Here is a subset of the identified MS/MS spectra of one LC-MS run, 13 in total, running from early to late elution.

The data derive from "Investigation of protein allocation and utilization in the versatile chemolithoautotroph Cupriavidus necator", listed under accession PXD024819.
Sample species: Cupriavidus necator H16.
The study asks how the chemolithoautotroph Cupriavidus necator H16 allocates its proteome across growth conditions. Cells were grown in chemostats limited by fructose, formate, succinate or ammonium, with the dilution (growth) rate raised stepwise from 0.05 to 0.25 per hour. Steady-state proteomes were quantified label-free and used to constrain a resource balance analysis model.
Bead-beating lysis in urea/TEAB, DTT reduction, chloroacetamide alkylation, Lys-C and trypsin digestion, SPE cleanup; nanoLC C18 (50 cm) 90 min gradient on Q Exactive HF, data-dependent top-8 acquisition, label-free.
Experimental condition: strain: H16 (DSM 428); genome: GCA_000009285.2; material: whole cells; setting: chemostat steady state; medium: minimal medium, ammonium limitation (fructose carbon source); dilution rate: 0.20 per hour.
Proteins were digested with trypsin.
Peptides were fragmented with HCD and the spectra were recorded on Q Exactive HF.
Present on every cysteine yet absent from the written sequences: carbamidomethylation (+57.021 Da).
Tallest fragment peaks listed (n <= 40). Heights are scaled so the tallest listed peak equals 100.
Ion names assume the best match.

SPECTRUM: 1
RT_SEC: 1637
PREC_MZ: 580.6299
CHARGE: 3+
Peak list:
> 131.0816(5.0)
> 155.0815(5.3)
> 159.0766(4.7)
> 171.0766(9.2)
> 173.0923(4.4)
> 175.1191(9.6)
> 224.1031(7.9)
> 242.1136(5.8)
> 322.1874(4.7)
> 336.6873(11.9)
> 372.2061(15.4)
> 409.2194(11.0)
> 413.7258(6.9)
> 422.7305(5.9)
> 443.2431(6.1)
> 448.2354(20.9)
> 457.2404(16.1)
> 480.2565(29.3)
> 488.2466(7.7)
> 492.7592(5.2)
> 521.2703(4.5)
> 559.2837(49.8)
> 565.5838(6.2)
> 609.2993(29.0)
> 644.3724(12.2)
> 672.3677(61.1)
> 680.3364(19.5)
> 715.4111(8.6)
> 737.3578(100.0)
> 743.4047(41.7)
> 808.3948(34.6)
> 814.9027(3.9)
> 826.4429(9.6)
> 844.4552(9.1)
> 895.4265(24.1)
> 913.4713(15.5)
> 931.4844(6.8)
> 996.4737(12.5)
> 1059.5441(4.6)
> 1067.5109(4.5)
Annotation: 175.1191 = y1+ | 322.1874 = y2+ | 409.2194 = y3+ | 480.2565 = y4+ | 609.2993 = y5+ | 680.3364 = y6+ | 737.3578 = y7+ | 808.3948 = y8+ | 895.4265 = y9+ | 996.4737 = y10+ | 1067.5109 = y11+ | 488.2466 = b4+ | 559.2837 = b5+ | 672.3677 = b6+ | 336.6873 = b6++ | 743.4047 = b7+ | 372.2061 = b7++ | 844.4552 = b8+ | 422.7305 = b8++ | 931.4844 = b9+ | 1059.5441 = b11+ | 826.4429 = b8-H2O+ | 413.7258 = b8-H2O++ | 913.4713 = b9-H2O+ | 457.2404 = b9-H2O++ | 492.7592 = b10-H2O++ | 521.2703 = b11-H2O++ | 644.3724 = a6+ | 715.4111 = a7+ | 131.0816 = int(SA-CO) | 155.0815 = int(AT-H2O) | 159.0766 = int(SA) | 173.0923 = int(AT)
Putative peptide: RTTEAIATSAGAEASFR via the M+1 peak
Confidence: 99%
Explained intensity: 91%
Observed mass: 1738.868 Da (M+1 peak)
Residues the ladder does not order: R1-E4

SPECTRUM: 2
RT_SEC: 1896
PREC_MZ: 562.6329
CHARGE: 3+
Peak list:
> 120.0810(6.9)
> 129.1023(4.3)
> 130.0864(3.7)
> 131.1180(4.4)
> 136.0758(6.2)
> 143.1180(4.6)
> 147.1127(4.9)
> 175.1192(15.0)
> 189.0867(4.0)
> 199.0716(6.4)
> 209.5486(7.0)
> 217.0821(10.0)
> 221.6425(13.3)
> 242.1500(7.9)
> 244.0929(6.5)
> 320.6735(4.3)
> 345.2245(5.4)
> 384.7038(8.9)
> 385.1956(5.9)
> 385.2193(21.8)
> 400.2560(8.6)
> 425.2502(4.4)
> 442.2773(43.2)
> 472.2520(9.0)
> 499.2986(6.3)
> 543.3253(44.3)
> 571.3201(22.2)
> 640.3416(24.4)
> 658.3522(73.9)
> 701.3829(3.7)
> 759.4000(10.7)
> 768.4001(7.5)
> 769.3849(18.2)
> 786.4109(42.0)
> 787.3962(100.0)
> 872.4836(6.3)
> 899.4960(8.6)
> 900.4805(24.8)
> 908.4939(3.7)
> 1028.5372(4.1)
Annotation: 175.1192 = y1+ | 345.2245 = y3+ | 442.2773 = y4+ | 221.6425 = y4++ | 543.3253 = y5+ | 786.4109 = y7+ | 899.4960 = y8+ | 385.2193 = b3+ | 472.2520 = b4+ | 571.3201 = b5+ | 658.3522 = b6+ | 787.3962 = b7+ | 900.4805 = b8+ | 1028.5372 = b9+ | 425.2502 = y4-NH3+ | 768.4001 = y7-H2O+ | 384.7038 = y7-H2O++ | 640.3416 = b6-H2O+ | 320.6735 = b6-H2O++ | 769.3849 = b7-H2O+ | 385.1956 = b7-H2O++ | 759.4000 = a7+ | 872.4836 = a8+ | 189.0867 = int(SE-CO) | 199.0716 = int(SE-H2O) | 217.0821 = int(SE) | 242.1500 = int(LQ) | 244.0929 = int(QD)
Putative peptide: RIN[+0.9840]SVSELQDTPAVR
Confidence: 90%
Precursor error: +1.5 ppm
Explained intensity: 90%
Observed mass: 1684.877 Da
Residues the ladder does not order: R1-N3, A13-V14

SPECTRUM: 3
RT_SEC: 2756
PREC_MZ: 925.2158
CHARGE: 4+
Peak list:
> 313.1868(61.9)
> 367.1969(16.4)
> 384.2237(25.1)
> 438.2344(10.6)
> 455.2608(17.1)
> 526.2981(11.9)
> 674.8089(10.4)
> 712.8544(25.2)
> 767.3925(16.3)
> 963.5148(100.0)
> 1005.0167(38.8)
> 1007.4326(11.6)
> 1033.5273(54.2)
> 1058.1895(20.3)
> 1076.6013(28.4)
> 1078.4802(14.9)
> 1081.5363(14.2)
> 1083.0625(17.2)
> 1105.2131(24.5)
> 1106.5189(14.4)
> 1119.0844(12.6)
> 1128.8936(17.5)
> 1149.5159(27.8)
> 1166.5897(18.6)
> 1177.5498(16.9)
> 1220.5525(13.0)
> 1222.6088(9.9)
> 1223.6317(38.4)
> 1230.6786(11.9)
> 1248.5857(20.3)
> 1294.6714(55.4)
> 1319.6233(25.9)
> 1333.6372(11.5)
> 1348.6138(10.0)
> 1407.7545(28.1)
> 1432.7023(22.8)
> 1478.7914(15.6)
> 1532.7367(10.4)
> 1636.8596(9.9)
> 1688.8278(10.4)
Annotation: 767.3925 = y6+ | 963.5148 = y8+ | 1076.6013 = y9+ | 1223.6317 = y10+ | 1294.6714 = y11+ | 1407.7545 = y12+ | 1478.7914 = y13+ | 1636.8596 = y15+ | 1005.0167 = y19++ | 1033.5273 = y20++ | 1083.0625 = y21++ | 1081.5363 = y31+++ | 1105.2131 = y32+++ | 1128.8936 = y33+++ | 1166.5897 = y34+++ | 313.1868 = b3+ | 384.2237 = b4+ | 455.2608 = b5+ | 526.2981 = b6+ | 1348.6138 = b13+ | 674.8089 = b13++ | 1532.7367 = b15+ | 1688.8278 = b17+ | 1230.6786 = y11-CH4SO+ | 367.1969 = b4-NH3+ | 438.2344 = b5-NH3+
Putative peptide: AQLAAAYSDDRADIAVGPTSSGTALAM[+15.9949]LPVAEEYKK via the M+1 peak
Confidence: 90%
Explained intensity: 73%
Observed mass: 3696.834 Da (M+1 peak)
Residues the ladder does not order: A1-Q2, Y7-D13, I14-A15, P18-S21, G22-T23, P29-V30, A31-K36

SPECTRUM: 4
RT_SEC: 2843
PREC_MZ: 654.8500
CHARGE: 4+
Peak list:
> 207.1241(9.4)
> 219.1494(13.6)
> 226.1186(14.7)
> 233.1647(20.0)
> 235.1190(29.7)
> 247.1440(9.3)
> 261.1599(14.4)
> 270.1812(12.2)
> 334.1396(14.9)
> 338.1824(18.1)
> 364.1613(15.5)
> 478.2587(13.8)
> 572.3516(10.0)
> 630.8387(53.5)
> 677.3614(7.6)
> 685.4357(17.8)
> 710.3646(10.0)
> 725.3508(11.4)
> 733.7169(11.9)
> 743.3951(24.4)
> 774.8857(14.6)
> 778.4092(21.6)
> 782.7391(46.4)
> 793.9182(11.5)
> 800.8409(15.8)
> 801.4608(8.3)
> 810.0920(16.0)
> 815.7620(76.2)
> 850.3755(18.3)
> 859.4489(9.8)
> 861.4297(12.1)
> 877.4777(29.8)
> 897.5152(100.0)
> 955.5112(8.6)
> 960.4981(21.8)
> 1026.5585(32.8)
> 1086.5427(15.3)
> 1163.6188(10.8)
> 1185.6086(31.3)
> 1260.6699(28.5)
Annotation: 572.3516 = y5+ | 685.4357 = y6+ | 897.5152 = y8+ | 1026.5585 = y9+ | 1163.6188 = y10+ | 1260.6699 = y11+ | 630.8387 = y11++ | 743.3951 = y13++ | 793.9182 = y14++ | 733.7169 = y19+++ | 782.7391 = y20+++ | 815.7620 = y21+++ | 270.1812 = b3+ | 801.4608 = b7+ | 207.1241 = int(PH-CO) | 219.1494 = int(VF-CO) | 226.1186 = int(PQ) | 233.1647 = int(FL-CO) | 235.1190 = int(PH) | 247.1440 = int(VF) | 261.1599 = int(FL) | 364.1613 = int(PHE)
Putative peptide: AVVFLRDPMTPQPHEPDINALVR via the M+1 peak
Confidence: 99%
Explained intensity: 66%
Observed mass: 2615.371 Da (M+1 peak)
Residues the ladder does not order: A1-V2, L5-D7, P8-M9, P11-Q12, P16-D17, N19-R23

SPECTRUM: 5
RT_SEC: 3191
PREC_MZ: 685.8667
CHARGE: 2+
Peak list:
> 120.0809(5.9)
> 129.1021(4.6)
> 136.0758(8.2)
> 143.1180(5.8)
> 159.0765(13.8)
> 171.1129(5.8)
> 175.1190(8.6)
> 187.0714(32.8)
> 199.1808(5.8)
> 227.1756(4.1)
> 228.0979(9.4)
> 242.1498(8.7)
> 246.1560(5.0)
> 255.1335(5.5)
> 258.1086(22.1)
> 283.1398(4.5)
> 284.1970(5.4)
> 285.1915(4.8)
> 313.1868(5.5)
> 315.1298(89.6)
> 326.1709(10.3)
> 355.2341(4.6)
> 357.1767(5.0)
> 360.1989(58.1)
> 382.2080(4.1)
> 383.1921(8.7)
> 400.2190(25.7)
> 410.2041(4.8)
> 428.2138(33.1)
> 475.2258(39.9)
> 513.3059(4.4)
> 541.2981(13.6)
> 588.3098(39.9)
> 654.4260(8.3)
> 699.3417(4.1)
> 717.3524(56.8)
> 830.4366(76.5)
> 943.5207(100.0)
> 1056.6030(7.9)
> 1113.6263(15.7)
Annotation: 175.1190 = y1+ | 246.1560 = y2+ | 360.1989 = y3+ | 475.2258 = y4+ | 588.3098 = y5+ | 717.3524 = y6+ | 830.4366 = y7+ | 943.5207 = y8+ | 1056.6030 = y9+ | 1113.6263 = y10+ | 187.0714 = b2+ | 258.1086 = b3+ | 315.1298 = b4+ | 428.2138 = b5+ | 541.2981 = b6+ | 699.3417 = y6-H2O+ | 410.2041 = b5-H2O+ | 159.0765 = a2+ | 400.2190 = a5+ | 513.3059 = a6+ | 143.1180 = int(GI-CO) | 171.1129 = int(GI) | 199.1808 = int(IL-CO) | 227.1756 = int(IL) | 242.1498 = int(AGI) | 284.1970 = int(GIL) | 313.1868 = int(AAGI) | 355.2341 = int(AGIL)
Putative peptide: DAAGILLEIN[+0.9840]NAR
Confidence: 95%
Precursor error: -0.9 ppm
Explained intensity: 90%
Observed mass: 1369.719 Da
Residues the ladder does not order: D1-A2

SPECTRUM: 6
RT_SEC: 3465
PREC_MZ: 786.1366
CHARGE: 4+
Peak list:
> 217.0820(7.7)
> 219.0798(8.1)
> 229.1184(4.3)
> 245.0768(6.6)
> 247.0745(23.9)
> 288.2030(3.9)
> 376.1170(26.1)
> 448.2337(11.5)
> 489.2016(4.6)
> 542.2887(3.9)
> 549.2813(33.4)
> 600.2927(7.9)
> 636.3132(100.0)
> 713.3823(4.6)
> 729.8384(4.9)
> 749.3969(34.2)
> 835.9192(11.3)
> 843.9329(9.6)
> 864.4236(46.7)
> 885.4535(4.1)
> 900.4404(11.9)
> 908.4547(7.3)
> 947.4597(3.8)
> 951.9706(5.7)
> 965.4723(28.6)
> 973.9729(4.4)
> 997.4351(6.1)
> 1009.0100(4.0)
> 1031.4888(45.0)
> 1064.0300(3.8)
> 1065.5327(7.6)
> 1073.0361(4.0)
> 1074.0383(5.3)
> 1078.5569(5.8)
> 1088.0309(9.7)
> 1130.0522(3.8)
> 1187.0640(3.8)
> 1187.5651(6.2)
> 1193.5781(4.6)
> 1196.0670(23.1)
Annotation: 288.2030 = y2+ | 448.2337 = y3+ | 549.2813 = y4+ | 636.3132 = y5+ | 749.3969 = y6+ | 864.4236 = y7+ | 965.4723 = y8+ | 1078.5569 = y9+ | 1193.5781 = y10+ | 247.0745 = b2+ | 376.1170 = b3+ | 489.2016 = b4+ | 997.4351 = b9+ | 729.8384 = b13++ | 835.9192 = b15++ | 900.4404 = b16++ | 973.9729 = b17++ | 1031.4888 = b18++ | 1088.0309 = b19++ | 1196.0670 = b21++ | 947.4597 = y8-H2O+ | 1187.0640 = b21-H2O++ | 219.0798 = a2+ | 217.0820 = int(TD) | 229.1184 = int(VE) | 245.0768 = int(DE) | 1187.5651 = b21-H2O++ isotope
Putative peptide: MDELGVTNHPNLHLVEFDLTDLSTCIR via the M+2 peak
Confidence: 99%
Explained intensity: 87%
Observed mass: 3140.517 Da (M+2 peak)
Residues the ladder does not order: M1-D2, G5-H9, P10-H13, L14-V15, I26-R27

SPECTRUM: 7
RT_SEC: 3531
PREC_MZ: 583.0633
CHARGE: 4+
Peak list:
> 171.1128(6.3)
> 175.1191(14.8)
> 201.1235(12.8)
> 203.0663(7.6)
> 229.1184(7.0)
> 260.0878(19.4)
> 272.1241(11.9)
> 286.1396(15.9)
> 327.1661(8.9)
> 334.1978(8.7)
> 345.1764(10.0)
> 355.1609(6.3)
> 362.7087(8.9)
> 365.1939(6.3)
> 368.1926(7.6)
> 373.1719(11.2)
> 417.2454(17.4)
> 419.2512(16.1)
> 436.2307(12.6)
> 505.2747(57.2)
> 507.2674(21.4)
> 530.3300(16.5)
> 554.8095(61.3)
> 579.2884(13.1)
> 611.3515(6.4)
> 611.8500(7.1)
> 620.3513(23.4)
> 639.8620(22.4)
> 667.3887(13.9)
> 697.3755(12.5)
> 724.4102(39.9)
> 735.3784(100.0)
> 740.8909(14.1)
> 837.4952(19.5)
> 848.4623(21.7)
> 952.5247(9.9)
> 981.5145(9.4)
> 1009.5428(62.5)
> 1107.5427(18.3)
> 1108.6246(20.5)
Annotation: 175.1191 = y1+ | 417.2454 = y3+ | 530.3300 = y4+ | 667.3887 = y5+ | 334.1978 = y5++ | 724.4102 = y6+ | 362.7087 = y6++ | 837.4952 = y7+ | 419.2512 = y7++ | 952.5247 = y8+ | 1009.5428 = y9+ | 505.2747 = y9++ | 554.8095 = y10++ | 611.3515 = y11++ | 639.8620 = y12++ | 697.3755 = y13++ | 740.8909 = y14++ | 365.1939 = b4+ | 436.2307 = b5+ | 507.2674 = b6+ | 620.3513 = b7+ | 735.3784 = b8+ | 368.1926 = b8++ | 848.4623 = b9+ | 1107.5427 = b12+ | 171.1128 = int(VA) | 201.1235 = int(IS) | 203.0663 = int(SD) | 229.1184 = int(LD) | 260.0878 = int(SDG) | 272.1241 = int(VGD) | 286.1396 = int(DGL) | 373.1719 = int(ISDG) | 611.8500 = y11++ isotope
Putative peptide: GVAHAALDISDGLVGDLGHILER via the M+1 peak
Confidence: 99%
Explained intensity: 91%
Observed mass: 2328.224 Da (M+1 peak)
Residues the ladder does not order: G1-H4, L21-E22

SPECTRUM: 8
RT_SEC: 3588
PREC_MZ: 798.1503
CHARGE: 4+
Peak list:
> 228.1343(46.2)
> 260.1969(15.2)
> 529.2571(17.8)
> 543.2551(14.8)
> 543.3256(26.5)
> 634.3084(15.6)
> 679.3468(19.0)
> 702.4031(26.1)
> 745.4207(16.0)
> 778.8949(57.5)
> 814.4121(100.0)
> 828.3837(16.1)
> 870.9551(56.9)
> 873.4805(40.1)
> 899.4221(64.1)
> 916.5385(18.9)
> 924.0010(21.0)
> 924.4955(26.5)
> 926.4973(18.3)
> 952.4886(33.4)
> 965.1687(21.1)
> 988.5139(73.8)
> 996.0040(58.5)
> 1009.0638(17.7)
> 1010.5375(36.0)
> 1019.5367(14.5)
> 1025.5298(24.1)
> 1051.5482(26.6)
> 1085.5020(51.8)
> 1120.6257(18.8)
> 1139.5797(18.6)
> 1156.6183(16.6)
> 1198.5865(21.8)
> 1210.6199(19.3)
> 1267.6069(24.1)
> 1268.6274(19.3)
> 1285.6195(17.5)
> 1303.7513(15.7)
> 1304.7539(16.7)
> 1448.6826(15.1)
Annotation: 543.3256 = y5+ | 745.4207 = y7+ | 873.4805 = y9+ | 1010.5375 = y10+ | 1139.5797 = y11+ | 1210.6199 = y12+ | 679.3468 = y13++ | 778.8949 = y15++ | 814.4121 = y16++ | 870.9551 = y17++ | 952.4886 = y18++ | 996.0040 = y19++ | 828.3837 = b7+ | 899.4221 = b8+ | 1085.5020 = b9+ | 543.2551 = b9++ | 1198.5865 = b10+ | 1285.6195 = b11+ | 1448.6826 = b12+ | 1267.6069 = b11-H2O+ | 634.3084 = b11-H2O++
Putative peptide: ADEVREQAWLSYLAAQFAEHGATTPASLR via the M+1 peak
Confidence: 99%
Explained intensity: 61%
Observed mass: 3188.572 Da (M+1 peak)
Residues the ladder does not order: A1-Q7, A15-Q16, G21-A22, P25-R29

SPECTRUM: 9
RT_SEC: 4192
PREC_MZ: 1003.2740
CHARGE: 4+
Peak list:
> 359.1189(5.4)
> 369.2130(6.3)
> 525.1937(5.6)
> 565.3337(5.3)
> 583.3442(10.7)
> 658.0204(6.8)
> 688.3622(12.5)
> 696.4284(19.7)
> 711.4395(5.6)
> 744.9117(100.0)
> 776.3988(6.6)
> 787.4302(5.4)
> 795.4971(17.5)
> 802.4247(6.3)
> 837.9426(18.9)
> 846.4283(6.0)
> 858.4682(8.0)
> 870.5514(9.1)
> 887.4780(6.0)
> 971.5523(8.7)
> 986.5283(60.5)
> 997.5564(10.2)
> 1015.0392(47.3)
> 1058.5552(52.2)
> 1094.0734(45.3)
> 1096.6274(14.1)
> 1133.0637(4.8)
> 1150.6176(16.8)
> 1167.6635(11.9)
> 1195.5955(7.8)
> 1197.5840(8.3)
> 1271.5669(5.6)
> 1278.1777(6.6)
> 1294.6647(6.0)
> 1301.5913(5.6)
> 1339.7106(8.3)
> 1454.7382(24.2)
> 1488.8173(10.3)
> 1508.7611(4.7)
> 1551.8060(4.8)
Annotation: 870.5514 = y7+ | 1488.8173 = y13+ | 744.9117 = y13++ | 802.4247 = y14++ | 837.9426 = y15++ | 887.4780 = y16++ | 986.5283 = y18++ | 658.0204 = y18+++ | 1015.0392 = y19++ | 1058.5552 = y20++ | 1094.0734 = y21++ | 1150.6176 = y22++ | 1278.1777 = y25++ | 369.2130 = b4+ | 583.3442 = b6+ | 696.4284 = b7+ | 795.4971 = b8+ | 997.5564 = b10+ | 1096.6274 = b11+ | 1167.6635 = b12+ | 1339.7106 = b14+ | 1454.7382 = b15+ | 565.3337 = b6-H2O+ | 359.1189 = int(AGDD)
Putative peptide: APVTTLIVSDVAGDDPSAIASGPTVADPSTFADALEILRR via the M+1 peak
Confidence: 99%
Explained intensity: 83%
Observed mass: 4009.067 Da (M+1 peak)
Residues the ladder does not order: A1-T4, T5-L6, S9-D10, G13-D14, P16-A18, P23-T24, P28-D33, A34-R40

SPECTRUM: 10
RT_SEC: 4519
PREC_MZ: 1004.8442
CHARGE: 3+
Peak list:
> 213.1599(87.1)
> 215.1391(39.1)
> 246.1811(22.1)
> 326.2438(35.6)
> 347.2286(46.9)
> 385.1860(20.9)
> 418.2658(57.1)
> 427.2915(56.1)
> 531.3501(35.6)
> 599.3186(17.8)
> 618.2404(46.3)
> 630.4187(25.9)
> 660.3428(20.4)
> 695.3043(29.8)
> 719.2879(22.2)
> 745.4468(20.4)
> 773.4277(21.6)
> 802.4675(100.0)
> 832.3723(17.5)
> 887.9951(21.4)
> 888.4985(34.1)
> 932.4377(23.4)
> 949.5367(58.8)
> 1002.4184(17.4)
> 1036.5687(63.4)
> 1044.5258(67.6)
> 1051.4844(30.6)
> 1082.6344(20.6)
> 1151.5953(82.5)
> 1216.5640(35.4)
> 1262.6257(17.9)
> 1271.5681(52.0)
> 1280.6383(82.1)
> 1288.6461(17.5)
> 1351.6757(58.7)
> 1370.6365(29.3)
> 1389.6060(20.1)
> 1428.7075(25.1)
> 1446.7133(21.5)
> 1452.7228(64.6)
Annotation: 246.1811 = y2+ | 347.2286 = y3+ | 418.2658 = y4+ | 531.3501 = y5+ | 630.4187 = y6+ | 745.4468 = y7+ | 802.4675 = y8+ | 949.5367 = y9+ | 1036.5687 = y10+ | 1151.5953 = y11+ | 1280.6383 = y12+ | 1351.6757 = y13+ | 1452.7228 = y14+ | 213.1599 = b2+ | 326.2438 = b3+ | 427.2915 = b4+ | 1044.5258 = b9+ | 1288.6461 = b11+ | 1446.7133 = b13+ | 1262.6257 = y12-H2O+ | 1428.7075 = b13-H2O+ | 215.1391 = int(IT) | 618.2404 = int(PDEFE)
Putative peptide: LVITPDEFEPFGTLTAEDSFGDVLATVK via the M+1 peak
Confidence: 99%
Explained intensity: 72%
Observed mass: 3011.511 Da (M+1 peak)
Residues the ladder does not order: L1-V2, P5-E9, P10-F11, G12-T13, V27-K28

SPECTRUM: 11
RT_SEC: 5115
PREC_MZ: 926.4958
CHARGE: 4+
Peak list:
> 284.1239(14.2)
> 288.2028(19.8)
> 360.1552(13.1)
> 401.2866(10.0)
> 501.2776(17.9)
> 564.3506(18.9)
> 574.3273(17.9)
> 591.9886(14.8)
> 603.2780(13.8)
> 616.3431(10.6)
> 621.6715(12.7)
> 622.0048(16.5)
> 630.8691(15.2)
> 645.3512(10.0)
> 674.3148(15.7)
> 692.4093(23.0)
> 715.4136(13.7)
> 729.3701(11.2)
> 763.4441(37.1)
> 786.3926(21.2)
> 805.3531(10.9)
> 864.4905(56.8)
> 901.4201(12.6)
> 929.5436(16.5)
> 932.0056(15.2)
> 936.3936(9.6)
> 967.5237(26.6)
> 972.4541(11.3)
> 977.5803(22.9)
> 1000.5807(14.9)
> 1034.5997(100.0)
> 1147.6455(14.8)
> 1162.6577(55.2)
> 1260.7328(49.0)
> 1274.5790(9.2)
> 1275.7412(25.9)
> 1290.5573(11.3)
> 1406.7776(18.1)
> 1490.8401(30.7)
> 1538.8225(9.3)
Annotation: 288.2028 = y2+ | 401.2866 = y3+ | 564.3506 = y4+ | 692.4093 = y5+ | 763.4441 = y6+ | 864.4905 = y7+ | 977.5803 = y8+ | 1034.5997 = y9+ | 1162.6577 = y10+ | 1275.7412 = y11+ | 1406.7776 = y12+ | 1490.8401 = b14+ | 645.3512 = b12-NH3++ | 284.1239 = int(PAD) | 360.1552 = int(PFD) | 603.2780 = int(PFDTAA)
Putative peptide: VMPADIVVRLPDAIPFDTAAAMMLQGLTAQYLIR via the M+2 peak
Confidence: 90%
Explained intensity: 55%
Observed mass: 3701.954 Da (M+2 peak)
Residues the ladder does not order: V1-I14, P15-M22, I33-R34

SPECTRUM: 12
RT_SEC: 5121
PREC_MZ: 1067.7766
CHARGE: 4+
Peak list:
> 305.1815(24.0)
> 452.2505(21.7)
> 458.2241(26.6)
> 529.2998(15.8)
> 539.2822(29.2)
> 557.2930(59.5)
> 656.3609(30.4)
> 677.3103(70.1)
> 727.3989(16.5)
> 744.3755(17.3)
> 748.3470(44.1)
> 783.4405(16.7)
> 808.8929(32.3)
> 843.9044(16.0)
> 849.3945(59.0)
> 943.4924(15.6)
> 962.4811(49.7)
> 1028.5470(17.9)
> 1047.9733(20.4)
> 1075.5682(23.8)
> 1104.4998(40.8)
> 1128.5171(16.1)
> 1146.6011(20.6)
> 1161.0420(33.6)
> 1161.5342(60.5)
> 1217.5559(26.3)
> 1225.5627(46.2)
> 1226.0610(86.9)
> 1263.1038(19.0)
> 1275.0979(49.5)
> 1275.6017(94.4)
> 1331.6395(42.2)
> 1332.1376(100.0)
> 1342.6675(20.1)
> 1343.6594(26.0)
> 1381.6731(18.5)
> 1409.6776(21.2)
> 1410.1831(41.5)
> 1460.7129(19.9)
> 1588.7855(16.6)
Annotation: 305.1815 = y3+ | 452.2505 = y4+ | 783.4405 = y7+ | 1342.6675 = y12+ | 1104.4998 = y19++ | 1161.0420 = y20++ | 1225.5627 = y21++ | 1275.0979 = y22++ | 1331.6395 = y23++ | 1409.6776 = y25++ | 458.2241 = b5+ | 557.2930 = b6+ | 656.3609 = b7+ | 727.3989 = b8+ | 843.9044 = y15-NH3++ | 539.2822 = b6-H2O+ | 943.4924 = b10-H2O+ | 529.2998 = a6+ | 1161.5342 = y20++ isotope | 1226.0610 = y21++ isotope | 1275.6017 = y22++ isotope | 1332.1376 = y23++ isotope | 1343.6594 = y12+ isotope | 1410.1831 = y25++ isotope
Putative peptide: VTAEGVVASFIDGTTGVLVELNCETDFVSKNDDFLAFSAK via the M+2 peak
Confidence: 90%
Explained intensity: 66%
Observed mass: 4267.077 Da (M+2 peak)
Residues the ladder does not order: V1-G5, S9-T15, G16-V17, N22-V28, S29-D33, F34-A36, S38-K40

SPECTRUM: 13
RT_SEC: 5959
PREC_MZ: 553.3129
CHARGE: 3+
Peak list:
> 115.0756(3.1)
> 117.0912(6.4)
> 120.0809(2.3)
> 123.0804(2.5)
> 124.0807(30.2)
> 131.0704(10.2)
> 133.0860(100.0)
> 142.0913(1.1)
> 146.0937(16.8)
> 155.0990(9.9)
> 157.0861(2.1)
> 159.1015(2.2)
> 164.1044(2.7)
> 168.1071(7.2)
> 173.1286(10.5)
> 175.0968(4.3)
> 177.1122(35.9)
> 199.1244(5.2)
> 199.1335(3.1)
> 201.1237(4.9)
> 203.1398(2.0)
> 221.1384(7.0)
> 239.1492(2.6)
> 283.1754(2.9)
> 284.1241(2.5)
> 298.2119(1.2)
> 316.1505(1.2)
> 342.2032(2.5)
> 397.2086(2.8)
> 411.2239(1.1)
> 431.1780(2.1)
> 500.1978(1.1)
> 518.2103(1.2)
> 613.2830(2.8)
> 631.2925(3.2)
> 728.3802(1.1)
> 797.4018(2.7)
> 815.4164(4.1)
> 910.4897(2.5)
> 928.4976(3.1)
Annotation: 203.1398 = y2+ | 201.1237 = b2+ | 316.1505 = b3+ | 518.2103 = b5+ | 631.2925 = b6+ | 815.4164 = b8+ | 928.4976 = b9+ | 500.1978 = b5-H2O+ | 613.2830 = b6-H2O+ | 797.4018 = b8-H2O+ | 910.4897 = b9-H2O+ | 173.1286 = a2+
Putative peptide: TVDSDLIALLLDVSIA
Confidence: 90%
Precursor error: -1.0 ppm
Explained intensity: 13%
Observed mass: 1656.917 Da
Peptide ends: one end was not made by the enzyme
Residues the ladder does not order: T1-V2, S4-D5, I7-A8, L10-S14, I15-A16